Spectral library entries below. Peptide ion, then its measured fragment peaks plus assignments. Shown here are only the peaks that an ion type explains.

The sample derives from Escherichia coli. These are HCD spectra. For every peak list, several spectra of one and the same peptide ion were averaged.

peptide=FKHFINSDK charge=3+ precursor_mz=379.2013
"110.0717","25.0" [immonium H]  "120.0811","100.0" [immonium F]  "129.1024","54.0" [y1-18]  "130.0865","21.0" [y1-17]  "147.1130","23.0" [y1]
"207.1181","3.1" [b3^2+]  "262.1392","8.5" [y2]  "276.1701","4.5" [b2]  "349.1706","10.9" [y3]  "395.2177","8.2" [b3-18]
"413.2294","9.6" [b3]  "430.7172","9.8" [y7^2+]  "446.1856","8.3" [y4-17]  "463.2137","23.6" [y4]  "560.2962","9.0" [b4]
"576.3009","8.5" [y5]  "723.3665","8.9" [y6]  "860.4159","4.0" [y7]
Posterior probability: 99%

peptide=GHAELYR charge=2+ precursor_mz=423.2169
"167.0928","56.2" [a2]  "175.1190","35.4" [y1]  "181.1089","4.7" [internal-HA-28]  "195.0879","91.9" [b2]  "201.0872","10.7" [internal-AE]
"209.1036","9.7" [internal-HA]  "248.1142","5.0" [b3-18]  "249.1598","19.5" [internal-LY-28]  "266.1249","11.5" [b3]  "277.1546","6.2" [internal-LY]
"314.1709","7.5" [internal-AEL]  "321.1558","15.8" [y2-17]  "338.1819","7.4" [y2]  "394.7061","18.1" [y6^2+]  "395.1658","3.0" [b4]
"434.2411","5.6" [y3-17]  "451.2671","16.9" [y3]  "508.2506","1.6" [b5]  "562.2995","3.5" [y4-18]  "580.3088","26.5" [y4]
"633.3365","2.3" [y5-18]  "634.3208","3.8" [y5-17]  "651.3458","100.0" [y5]
Posterior probability: 99%